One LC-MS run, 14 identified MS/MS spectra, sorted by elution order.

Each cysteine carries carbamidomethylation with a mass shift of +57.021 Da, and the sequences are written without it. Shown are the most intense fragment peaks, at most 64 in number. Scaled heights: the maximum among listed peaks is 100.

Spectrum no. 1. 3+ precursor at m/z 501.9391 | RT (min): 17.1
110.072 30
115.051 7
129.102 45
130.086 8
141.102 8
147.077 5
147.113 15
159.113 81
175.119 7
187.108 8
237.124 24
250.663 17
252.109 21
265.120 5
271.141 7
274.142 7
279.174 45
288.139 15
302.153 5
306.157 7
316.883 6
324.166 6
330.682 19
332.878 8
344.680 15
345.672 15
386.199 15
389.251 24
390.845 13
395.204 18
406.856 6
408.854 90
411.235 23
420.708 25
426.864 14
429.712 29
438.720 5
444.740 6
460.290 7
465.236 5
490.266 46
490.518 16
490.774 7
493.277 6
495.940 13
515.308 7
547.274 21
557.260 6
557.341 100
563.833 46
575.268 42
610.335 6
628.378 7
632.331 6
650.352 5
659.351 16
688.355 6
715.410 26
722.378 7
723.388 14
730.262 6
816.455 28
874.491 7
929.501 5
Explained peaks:
- y1, 147.11
- y2, 389.25
- y3, 460.29
- y4, 557.34
- y4 2+, 279.17
- y5, 628.38
- y6, 715.41
- y7, 816.46
- y11 2+, 659.35
- b2, 187.11
- b3, 324.17
- b5, 575.27
- b5 2+, 288.14
- b6, 688.36
- b6 2+, 344.68
- b7 2+, 395.20
- b8 2+, 438.72
- y1-H2O, 129.10
- y1-NH3, 130.09
- y11-H2O 2+, 650.35
- b3-H2O, 306.16
- b5-H2O, 557.26
- b7-H2O 2+, 386.20
- b8-H2O 2+, 429.71
- b9-H2O 2+, 465.24
- a2, 159.11
- a5, 547.27
- prec-H2O 3+, 495.94
- internal-HN, 252.11
- internal-PAK[+114.0429], 411.24
- immonium H, 110.07
Putative peptide: SVHNHLTSAPAK[+114.0429]K
Confidence: confident, 99%
Modifications: a diglycine remnant of ubiquitin on K12; Monoisotopic mass: 1502.7954 Da; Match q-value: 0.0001; Measured neutral mass: 1502.795 Da

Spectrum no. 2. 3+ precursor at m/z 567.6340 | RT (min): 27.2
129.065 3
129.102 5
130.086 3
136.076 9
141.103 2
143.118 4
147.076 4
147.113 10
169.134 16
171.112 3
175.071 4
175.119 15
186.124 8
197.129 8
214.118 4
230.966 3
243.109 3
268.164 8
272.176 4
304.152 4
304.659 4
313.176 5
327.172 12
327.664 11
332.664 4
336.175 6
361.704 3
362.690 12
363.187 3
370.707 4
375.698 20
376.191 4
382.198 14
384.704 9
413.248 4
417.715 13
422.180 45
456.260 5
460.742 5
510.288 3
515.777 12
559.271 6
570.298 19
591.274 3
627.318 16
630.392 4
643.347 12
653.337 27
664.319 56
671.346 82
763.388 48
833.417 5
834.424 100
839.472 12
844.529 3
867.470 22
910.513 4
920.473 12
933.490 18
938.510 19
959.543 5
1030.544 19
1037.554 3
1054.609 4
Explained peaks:
- y1, 175.12
- y3, 422.18
- y4, 664.32
- y4 2+, 332.66
- y5, 763.39
- y5 2+, 382.20
- y6, 834.42
- y6 2+, 417.72
- y7, 933.49
- y8, 1030.54
- y8 2+, 515.78
- b4, 456.26
- b5, 570.30
- b6, 671.35
- b6 2+, 336.18
- b7 2+, 384.70
- b8, 867.47
- b9, 938.51
- b6-H2O, 653.34
- b6-H2O 2+, 327.17
- b6-NH3 2+, 327.66
- b7-H2O 2+, 375.70
- b7-NH3 2+, 376.19
- b10-H2O 2+, 510.29
- a6, 643.35
- a8, 839.47
- a9, 910.51
- internal-VA-CO, 143.12
- internal-PV-CO, 169.13
- internal-VA, 171.11
- internal-PV, 197.13
- internal-PVA, 268.16
- internal-AVK[+114.0429], 413.25
Putative peptide: LRADNTPVAVK[+114.0429]SCR
Confidence: confident, 99%
Modifications: a diglycine remnant of ubiquitin on K11; Monoisotopic mass: 1699.8788 Da; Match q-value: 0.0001; Measured neutral mass: 1699.880 Da

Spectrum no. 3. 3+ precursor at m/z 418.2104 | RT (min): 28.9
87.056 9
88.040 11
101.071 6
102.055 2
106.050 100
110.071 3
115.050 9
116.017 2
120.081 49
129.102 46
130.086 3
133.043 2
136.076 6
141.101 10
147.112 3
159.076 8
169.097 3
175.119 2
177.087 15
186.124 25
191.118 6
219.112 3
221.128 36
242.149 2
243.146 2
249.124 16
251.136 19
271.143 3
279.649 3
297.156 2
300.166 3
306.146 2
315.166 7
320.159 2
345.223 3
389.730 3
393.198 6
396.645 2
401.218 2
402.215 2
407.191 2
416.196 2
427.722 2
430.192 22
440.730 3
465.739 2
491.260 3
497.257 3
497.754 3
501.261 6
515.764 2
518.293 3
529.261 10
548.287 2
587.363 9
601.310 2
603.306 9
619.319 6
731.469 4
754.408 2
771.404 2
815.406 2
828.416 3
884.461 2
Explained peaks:
- y1, 106.05
- y2, 177.09
- b2, 186.12
- b3, 315.17
- b4, 430.19
- b5, 529.26
- b7, 828.42
- y1-H2O, 88.04
- y2-H2O, 159.08
- y3-H2O, 306.15
- y4-H2O, 407.19
- b2-NH3, 169.10
- b3-H2O, 297.16
- internal-FA-CO, 191.12
- internal-FA, 219.11
- internal-TF-CO, 221.13
- internal-TF, 249.12
- internal-GK[+114.0429], 300.17
- internal-TFA, 320.16
- internal-K[+114.0429]TF, 491.26
- immonium E, 102.06
- immonium F, 120.08
Putative peptide: GKEDVGK[+114.0429]TFAS
Confidence: confident, 99%
Modifications: a diglycine remnant of ubiquitin on K7; Monoisotopic mass: 1251.6095 Da; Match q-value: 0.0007; Measured neutral mass: 1251.609 Da

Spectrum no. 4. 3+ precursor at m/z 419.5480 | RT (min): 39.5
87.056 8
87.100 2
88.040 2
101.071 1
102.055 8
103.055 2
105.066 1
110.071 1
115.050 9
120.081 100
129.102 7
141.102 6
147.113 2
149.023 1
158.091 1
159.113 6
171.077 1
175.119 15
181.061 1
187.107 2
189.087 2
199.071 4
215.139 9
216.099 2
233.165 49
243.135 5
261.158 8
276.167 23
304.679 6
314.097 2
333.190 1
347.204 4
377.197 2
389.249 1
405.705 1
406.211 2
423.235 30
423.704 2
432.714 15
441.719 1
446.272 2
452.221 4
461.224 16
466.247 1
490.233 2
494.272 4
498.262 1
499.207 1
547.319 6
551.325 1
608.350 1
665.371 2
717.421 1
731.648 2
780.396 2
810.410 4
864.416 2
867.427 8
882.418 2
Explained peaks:
- y1, 175.12
- y2, 276.17
- y3, 423.24
- y4, 665.37
- y4 2+, 333.19
- y5, 780.40
- y6, 867.43
- b2, 261.16
- y1-NH3, 158.09
- y3-NH3, 406.21
- y7-NH3 2+, 490.23
- a2, 233.17
- internal-IE-CO, 215.14
- internal-IE, 243.14
- immonium D, 88.04
- immonium E, 102.06
- immonium F, 120.08
Putative peptide: FIESDK[+114.0429]FTR
Confidence: confident, 99%
Modifications: a diglycine remnant of ubiquitin on K6; Monoisotopic mass: 1255.6197 Da; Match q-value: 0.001; Measured neutral mass: 1255.622 Da

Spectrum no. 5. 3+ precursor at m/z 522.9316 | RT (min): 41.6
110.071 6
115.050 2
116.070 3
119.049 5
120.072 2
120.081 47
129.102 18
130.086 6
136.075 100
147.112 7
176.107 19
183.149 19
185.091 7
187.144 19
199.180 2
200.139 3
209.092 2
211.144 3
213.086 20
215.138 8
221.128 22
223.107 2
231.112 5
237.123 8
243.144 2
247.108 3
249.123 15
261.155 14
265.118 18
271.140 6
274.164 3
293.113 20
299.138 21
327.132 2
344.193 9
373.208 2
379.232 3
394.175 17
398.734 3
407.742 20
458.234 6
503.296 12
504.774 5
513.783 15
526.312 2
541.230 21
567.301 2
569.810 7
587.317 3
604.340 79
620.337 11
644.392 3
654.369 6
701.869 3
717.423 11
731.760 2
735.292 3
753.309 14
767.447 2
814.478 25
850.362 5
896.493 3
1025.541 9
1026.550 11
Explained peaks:
- y1, 147.11
- y2, 261.16
- y3, 503.30
- y4, 604.34
- y5, 717.42
- y6, 814.48
- y6 2+, 407.74
- y8, 1026.55
- y8 2+, 513.78
- b2, 249.12
- b4, 541.23
- b6, 753.31
- b7, 850.36
- y1-H2O, 129.10
- y1-NH3, 130.09
- y2-H2O, 243.14
- y4-NH3, 587.32
- y6-H2O 2+, 398.73
- y8-H2O 2+, 504.77
- b2-H2O, 231.11
- b3-H2O, 394.18
- b6-H2O, 735.29
- a2, 221.13
- internal-PI-CO, 183.15
- internal-PD-CO, 185.09
- internal-IT-CO, 187.14
- internal-PI, 211.14
- internal-PD, 213.09
- internal-IT, 215.14
- internal-TY-CO, 237.12
- internal-TY-H2O, 247.11
- internal-TY, 265.12
- internal-YE, 293.11
- internal-TK[+114.0429], 344.19
- internal-TK[+114.0429]N, 458.23
- immonium F, 120.08
- immonium Y, 136.08
Putative peptide: FTYEPDPITK[+114.0429]NK
Confidence: confident, 99%
Modifications: a diglycine remnant of ubiquitin on K10; Monoisotopic mass: 1565.7726 Da; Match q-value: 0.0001; Measured neutral mass: 1565.773 Da

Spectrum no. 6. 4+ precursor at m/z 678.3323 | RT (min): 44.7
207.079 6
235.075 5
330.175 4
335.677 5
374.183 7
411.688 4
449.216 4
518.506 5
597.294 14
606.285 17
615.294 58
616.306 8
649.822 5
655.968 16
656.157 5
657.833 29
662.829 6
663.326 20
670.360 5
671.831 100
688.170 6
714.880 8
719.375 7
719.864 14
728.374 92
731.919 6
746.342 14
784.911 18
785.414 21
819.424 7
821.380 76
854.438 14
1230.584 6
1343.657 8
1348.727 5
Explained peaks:
- y2, 207.08
- y3, 449.22
- y7, 821.38
- b12 2+, 615.29
- b13 2+, 671.83
- b14 2+, 728.37
- b15 2+, 784.91
- b12-H2O 2+, 606.29
- b13-H2O 2+, 662.83
- b13-NH3 2+, 663.33
- b14-H2O 2+, 719.38
- b14-NH3 2+, 719.86
- b16-H2O 2+, 819.42
- internal-SM[+15.9949], 235.08
- internal-SK[+114.0429], 330.18
- internal-K[+114.0429]M, 374.18
- b15 2+ 13C, 785.41
Putative peptide: KTDLSSHSQTSGILLSSM[+15.9949]PSTSK[+114.0429]MG
Confidence: probable, 90%
Modifications: oxidation on M18 and a diglycine remnant of ubiquitin on K23; Monoisotopic mass: 2709.2949 Da; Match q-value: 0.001; Measured neutral mass: 2709.300 Da

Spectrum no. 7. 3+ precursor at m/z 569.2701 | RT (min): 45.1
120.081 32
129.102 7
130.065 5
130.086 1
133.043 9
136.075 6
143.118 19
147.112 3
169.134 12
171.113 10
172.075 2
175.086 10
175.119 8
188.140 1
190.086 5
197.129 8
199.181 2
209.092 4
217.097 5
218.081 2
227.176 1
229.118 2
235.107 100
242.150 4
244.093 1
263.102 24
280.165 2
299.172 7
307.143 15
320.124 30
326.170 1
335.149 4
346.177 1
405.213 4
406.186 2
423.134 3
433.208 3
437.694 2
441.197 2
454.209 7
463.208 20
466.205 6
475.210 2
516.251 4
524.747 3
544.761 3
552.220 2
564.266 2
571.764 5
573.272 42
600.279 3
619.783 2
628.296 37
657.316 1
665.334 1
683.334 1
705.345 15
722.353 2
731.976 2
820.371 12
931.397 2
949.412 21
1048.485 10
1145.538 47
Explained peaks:
- y1, 175.12
- y2, 335.15
- y3, 406.19
- y4, 463.21
- y5, 705.35
- y6, 820.37
- y7, 949.41
- y7 2+, 475.21
- y8, 1048.49
- y8 2+, 524.75
- y9, 1145.54
- y9 2+, 573.27
- y12 2+, 722.35
- b2, 263.10
- b3, 320.12
- b4, 433.21
- y7-H2O, 931.40
- y7-H2O 2+, 466.21
- y9-H2O 2+, 564.27
- y10-H2O 2+, 628.30
- a2, 235.11
- a4, 405.21
- internal-GI-CO, 143.12
- internal-PV-CO, 169.13
- internal-GI, 171.11
- internal-PV, 197.13
- internal-VE, 229.12
- internal-IQ, 242.15
- internal-GIQ, 299.17
- internal-PVE, 326.17
- internal-PVED, 441.20
- internal-PVEDK[+114.0429], 683.33
- immonium F, 120.08
- immonium C(cam), 133.04
Putative peptide: DFGIQPVEDK[+114.0429]GACR
Confidence: confident, 99%
Modifications: a diglycine remnant of ubiquitin on K10; Monoisotopic mass: 1704.7890 Da; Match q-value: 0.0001; Measured neutral mass: 1704.788 Da

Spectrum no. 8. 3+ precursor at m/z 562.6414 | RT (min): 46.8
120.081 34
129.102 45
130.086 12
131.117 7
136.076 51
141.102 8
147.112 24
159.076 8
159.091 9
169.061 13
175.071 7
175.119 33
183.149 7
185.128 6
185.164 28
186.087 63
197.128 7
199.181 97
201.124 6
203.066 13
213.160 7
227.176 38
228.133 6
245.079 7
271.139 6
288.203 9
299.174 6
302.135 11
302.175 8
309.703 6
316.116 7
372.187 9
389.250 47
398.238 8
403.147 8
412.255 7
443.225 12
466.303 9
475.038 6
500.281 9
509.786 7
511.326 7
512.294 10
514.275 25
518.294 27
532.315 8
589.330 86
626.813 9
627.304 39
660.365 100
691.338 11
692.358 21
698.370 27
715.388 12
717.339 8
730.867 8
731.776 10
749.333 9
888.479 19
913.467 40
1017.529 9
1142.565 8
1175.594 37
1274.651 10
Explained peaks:
- y1, 147.11
- y2, 389.25
- y3, 518.29
- y4, 589.33
- y5, 660.37
- y7, 888.48
- y8, 1017.53
- y10, 1175.59
- y11, 1274.65
- b2, 227.18
- b4, 412.26
- b5, 511.33
- b9, 913.47
- y1-H2O, 129.10
- y1-NH3, 130.09
- y3-H2O, 500.28
- a2, 199.18
- internal-SA, 159.08
- internal-LA, 185.13
- internal-GQ, 186.09
- internal-QV, 228.13
- internal-ED, 245.08
- internal-LGQ, 299.17
- internal-AED, 316.12
- internal-EK[+114.0429], 372.19
- internal-LGQV, 398.24
- internal-SAED, 403.15
- internal-AEK[+114.0429], 443.23
Putative peptide: LLGQVSAEDLAAEK[+114.0429]K
Confidence: confident, 99%
Modifications: a diglycine remnant of ubiquitin on K14; Monoisotopic mass: 1684.8996 Da; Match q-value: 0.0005; Measured neutral mass: 1684.902 Da

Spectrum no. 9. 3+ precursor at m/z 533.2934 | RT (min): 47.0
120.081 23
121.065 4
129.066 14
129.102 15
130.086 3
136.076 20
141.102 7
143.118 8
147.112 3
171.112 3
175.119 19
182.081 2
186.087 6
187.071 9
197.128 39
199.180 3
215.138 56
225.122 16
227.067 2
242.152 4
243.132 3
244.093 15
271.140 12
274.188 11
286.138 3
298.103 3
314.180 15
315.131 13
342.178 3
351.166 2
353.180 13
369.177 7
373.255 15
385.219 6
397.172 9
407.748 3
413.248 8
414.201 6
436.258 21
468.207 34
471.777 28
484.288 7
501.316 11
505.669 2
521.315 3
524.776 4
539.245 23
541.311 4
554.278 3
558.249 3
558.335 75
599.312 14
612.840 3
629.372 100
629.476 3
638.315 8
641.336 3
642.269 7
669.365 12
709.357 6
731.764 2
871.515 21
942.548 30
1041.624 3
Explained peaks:
- y1, 175.12
- y2, 274.19
- y3, 373.26
- y4, 501.32
- y5, 558.34
- y6, 629.37
- y7, 871.52
- y7 2+, 436.26
- y8, 942.55
- y8 2+, 471.78
- y9, 1041.62
- y9 2+, 521.32
- b2, 243.13
- y4-NH3, 484.29
- y5-NH3, 541.31
- y12-H2O 2+, 669.37
- b2-H2O, 225.12
- b3-H2O, 353.18
- b4-H2O, 468.21
- b5-H2O, 539.25
- b6-H2O, 638.32
- b7-H2O, 709.36
- a2, 215.14
- internal-AG, 129.07
- internal-AV-CO, 143.12
- internal-AV, 171.11
- internal-GQ, 186.09
- internal-DA, 187.07
- internal-IQ, 242.15
- internal-QD, 244.09
- internal-DAV, 286.14
- internal-AK[+114.0429], 314.18
- internal-QDA, 315.13
- internal-AK[+114.0429]A, 385.22
- internal-VAK[+114.0429], 413.25
- internal-QDAV, 414.20
Putative peptide: EIQDAVAK[+114.0429]AGQVVR
Confidence: confident, 99%
Modifications: a diglycine remnant of ubiquitin on K8; Monoisotopic mass: 1596.8584 Da; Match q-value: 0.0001; Measured neutral mass: 1596.858 Da

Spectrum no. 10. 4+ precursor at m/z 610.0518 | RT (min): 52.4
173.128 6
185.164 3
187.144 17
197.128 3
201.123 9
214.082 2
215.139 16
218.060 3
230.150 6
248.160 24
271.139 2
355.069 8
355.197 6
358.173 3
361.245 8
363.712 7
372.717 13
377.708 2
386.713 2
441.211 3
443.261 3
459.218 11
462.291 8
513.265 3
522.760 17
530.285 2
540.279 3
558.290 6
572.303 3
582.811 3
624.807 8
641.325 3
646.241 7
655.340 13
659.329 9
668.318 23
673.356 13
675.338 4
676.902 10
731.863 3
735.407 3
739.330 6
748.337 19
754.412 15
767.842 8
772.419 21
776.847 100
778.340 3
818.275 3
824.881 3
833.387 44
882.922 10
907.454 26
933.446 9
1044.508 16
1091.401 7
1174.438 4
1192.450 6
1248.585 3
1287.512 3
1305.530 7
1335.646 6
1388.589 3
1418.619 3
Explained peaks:
- y2, 248.16
- y3, 361.25
- y4, 462.29
- y6, 735.41
- y8, 907.45
- y9, 1044.51
- y9 2+, 522.76
- y11 2+, 624.81
- y12, 1335.65
- y12 2+, 668.32
- y13 2+, 748.34
- y14 2+, 776.85
- y15 2+, 833.39
- y16 2+, 882.92
- y17 2+, 933.45
- b2, 215.14
- b4, 572.30
- b5, 673.36
- b6, 772.42
- b6 2+, 386.71
- y2-H2O, 230.15
- y13-H2O 2+, 739.33
- y14-H2O 2+, 767.84
- y15-NH3 2+, 824.88
- b2-H2O, 197.13
- b5-H2O, 655.34
- b6-H2O, 754.41
- b6-H2O 2+, 377.71
- a2, 187.14
- internal-TV-CO, 173.13
- internal-TV, 201.12
- internal-GC, 218.06
- internal-DK[+114.0429], 358.17
- internal-TDK[+114.0429]-H2O, 441.21
- internal-K[+114.0429]TV, 443.26
- internal-TDK[+114.0429], 459.22
- internal-DK[+114.0429]TV, 558.29
Putative peptide: LTDK[+114.0429]TVIGCSGFHGDCLTLTK
Confidence: confident, 99%
Modifications: a diglycine remnant of ubiquitin on K4; Monoisotopic mass: 2436.1777 Da; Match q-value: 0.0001; Measured neutral mass: 2436.178 Da

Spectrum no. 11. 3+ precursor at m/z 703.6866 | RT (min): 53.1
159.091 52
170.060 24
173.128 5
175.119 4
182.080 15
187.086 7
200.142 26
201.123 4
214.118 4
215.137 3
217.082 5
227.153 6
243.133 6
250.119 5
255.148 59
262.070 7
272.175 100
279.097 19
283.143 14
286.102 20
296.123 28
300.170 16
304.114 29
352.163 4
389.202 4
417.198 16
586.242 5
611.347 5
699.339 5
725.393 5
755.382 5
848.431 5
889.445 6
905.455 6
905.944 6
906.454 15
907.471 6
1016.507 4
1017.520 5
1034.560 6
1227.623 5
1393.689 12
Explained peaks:
- y1, 182.08
- y2, 296.12
- y8, 1034.56
- y11, 1393.69
- b2, 300.17
- b15 2+, 907.47
- y2-NH3, 279.10
- y7-NH3, 889.45
- a2, 272.18
- internal-LS-CO, 173.13
- internal-LS, 201.12
- internal-VN, 214.12
- internal-EI-CO, 215.14
- internal-SE, 217.08
- internal-EI, 243.13
- internal-SSE-H2O, 286.10
- internal-SSE, 304.11
- internal-LSSE, 417.20
- internal-PAK[+114.0429]TV, 611.35
- internal-PAK[+114.0429]TVN, 725.39
- immonium W, 159.09
Putative peptide: WLSSEIEETKPAK[+114.0429]TVNY
Confidence: probable, 90%
Modifications: a diglycine remnant of ubiquitin on K13; Monoisotopic mass: 2108.0426 Da; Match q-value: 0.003; Measured neutral mass: 2108.038 Da

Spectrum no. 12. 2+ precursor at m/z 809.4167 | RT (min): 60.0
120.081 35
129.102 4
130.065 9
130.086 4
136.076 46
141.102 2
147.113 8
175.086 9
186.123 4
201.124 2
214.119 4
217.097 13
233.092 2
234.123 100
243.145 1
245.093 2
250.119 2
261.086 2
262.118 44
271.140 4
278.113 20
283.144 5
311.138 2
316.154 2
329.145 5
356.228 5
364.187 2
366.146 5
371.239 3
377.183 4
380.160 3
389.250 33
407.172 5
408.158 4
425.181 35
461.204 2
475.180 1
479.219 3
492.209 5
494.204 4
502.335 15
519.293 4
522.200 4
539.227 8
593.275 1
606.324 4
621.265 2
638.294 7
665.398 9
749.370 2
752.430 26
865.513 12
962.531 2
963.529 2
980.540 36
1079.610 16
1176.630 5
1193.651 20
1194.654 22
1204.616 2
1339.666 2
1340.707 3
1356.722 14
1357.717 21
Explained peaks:
- y1, 147.11
- y2, 389.25
- y3, 502.34
- y4, 665.40
- y5, 752.43
- y6, 865.51
- y7, 980.54
- y8, 1079.61
- y9, 1193.65
- y10, 1356.72
- b2, 262.12
- b3, 425.18
- b4, 539.23
- b5, 638.29
- y1-H2O, 129.10
- y1-NH3, 130.09
- y2-H2O, 371.24
- y7-H2O, 962.53
- y9-NH3, 1176.63
- b2-NH3, 245.09
- b3-H2O, 407.17
- b3-NH3, 408.16
- b4-NH3, 522.20
- b5-NH3, 621.27
- a2, 234.12
- internal-NV-CO, 186.12
- internal-IS, 201.12
- internal-NV, 214.12
- internal-YN-CO, 250.12
- internal-YN, 278.11
- internal-FY-CO, 283.14
- internal-FY, 311.14
- internal-NVD, 329.15
- internal-LK[+114.0429], 356.23
- internal-ISY, 364.19
- internal-YNV, 377.18
- internal-YNVD, 492.21
- internal-YLK[+114.0429], 519.29
- internal-SYLK[+114.0429], 606.32
- immonium F, 120.08
- immonium Y, 136.08
- y7-H2O 13C, 963.53
- y9 13C, 1194.65
- y10 13C, 1357.72
Putative peptide: NFYNVDISYLK[+114.0429]K
Confidence: confident, 99%
Modifications: a diglycine remnant of ubiquitin on K11; Monoisotopic mass: 1616.8199 Da; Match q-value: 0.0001; Measured neutral mass: 1616.819 Da

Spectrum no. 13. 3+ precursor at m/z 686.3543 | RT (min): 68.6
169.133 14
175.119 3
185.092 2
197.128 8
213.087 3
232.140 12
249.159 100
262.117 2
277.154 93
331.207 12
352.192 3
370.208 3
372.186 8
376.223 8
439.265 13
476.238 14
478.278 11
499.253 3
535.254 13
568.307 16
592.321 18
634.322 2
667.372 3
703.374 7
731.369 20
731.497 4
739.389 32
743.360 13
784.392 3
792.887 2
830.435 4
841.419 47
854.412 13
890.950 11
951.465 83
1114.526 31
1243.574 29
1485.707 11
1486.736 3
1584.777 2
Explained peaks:
- y1, 175.12
- y2, 232.14
- y3, 331.21
- y4, 478.28
- y5, 592.32
- y6, 739.39
- y7, 854.41
- y8, 951.47
- y8 2+, 476.24
- y9, 1114.53
- y10, 1243.57
- y11, 1485.71
- y11 2+, 743.36
- y12, 1584.78
- y12 2+, 792.89
- y13 2+, 841.42
- y14 2+, 890.95
- b2, 277.15
- b3, 376.22
- a2, 249.16
- internal-VP-CO, 169.13
- internal-PD-CO, 185.09
- internal-VP, 197.13
- internal-PD, 213.09
- internal-FN, 262.12
- internal-K[+114.0429]E, 372.19
- internal-PVK[+114.0429], 439.27
- internal-K[+114.0429]EY, 535.25
- internal-PVK[+114.0429]E, 568.31
- internal-VK[+114.0429]EY, 634.32
- internal-PVK[+114.0429]EY, 731.37
Putative peptide: LYVPVK[+114.0429]EYPDFNFVGR
Confidence: confident, 99%
Modifications: a diglycine remnant of ubiquitin on K6; Monoisotopic mass: 2056.0418 Da; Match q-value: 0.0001; Measured neutral mass: 2056.041 Da

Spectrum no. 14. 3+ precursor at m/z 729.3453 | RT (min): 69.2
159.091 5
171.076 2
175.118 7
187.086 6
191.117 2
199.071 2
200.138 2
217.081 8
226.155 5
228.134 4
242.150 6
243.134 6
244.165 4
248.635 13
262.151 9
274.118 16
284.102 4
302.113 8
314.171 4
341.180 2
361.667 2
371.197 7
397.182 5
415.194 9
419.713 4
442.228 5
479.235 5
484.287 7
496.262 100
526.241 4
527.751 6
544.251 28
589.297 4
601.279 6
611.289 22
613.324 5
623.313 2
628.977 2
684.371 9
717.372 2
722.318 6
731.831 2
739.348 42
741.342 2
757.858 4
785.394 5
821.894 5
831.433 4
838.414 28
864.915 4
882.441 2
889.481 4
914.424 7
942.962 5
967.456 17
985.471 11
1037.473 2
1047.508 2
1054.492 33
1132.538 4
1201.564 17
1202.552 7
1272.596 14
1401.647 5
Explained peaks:
- y1, 175.12
- y2, 262.15
- y4, 496.26
- y4 2+, 248.64
- y5, 611.29
- y6, 739.35
- y7, 838.41
- y7 2+, 419.71
- y8, 967.46
- y9, 1054.49
- y9 2+, 527.75
- y10, 1201.56
- y11, 1272.60
- y12, 1401.65
- y13 2+, 757.86
- y15 2+, 821.89
- y16 2+, 942.96
- y16 3+, 628.98
- b2, 302.11
- b3, 544.25
- b4, 601.28
- b6, 785.39
- b8, 985.47
- b9, 1132.54
- y4-NH3, 479.24
- y6-NH3, 722.32
- y6-NH3 2+, 361.67
- y9-NH3, 1037.47
- b2-H2O, 284.10
- b3-H2O, 526.24
- b10-NH3, 1202.55
- a2, 274.12
- internal-SE-H2O, 199.07
- internal-VQ-CO, 200.14
- internal-SE, 217.08
- internal-VQ, 228.13
- internal-GAL, 242.15
- internal-LE, 243.13
- internal-ALE, 314.17
- internal-K[+114.0429]GAL, 484.29
- immonium W, 159.09
Putative peptide: DWK[+114.0429]GALEAFSEVQDPHSR
Confidence: confident, 99%
Modifications: a diglycine remnant of ubiquitin on K3; Monoisotopic mass: 2185.0188 Da; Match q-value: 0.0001; Measured neutral mass: 2185.014 Da

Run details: The biological material was derived from Mus musculus. The study profiles protein ubiquitination in mouse macrophages polarized by different stimuli. Macrophages treated with PBS (control), LPS (pro-inflammatory) or IL-4 (alternative stimulation) were subjected to ubiquitin-remnant (K-ε-GG) peptide enrichment and label-free LC-MS/MS, one run per condition. Sample details: material: macrophages; treatment: vehicle (PBS); extract: K-ε-GG ubiquitin remnant peptide enrichment. The proteins were cleaved with trypsin. Mass spectrometer Q Exactive, fragmentation HCD.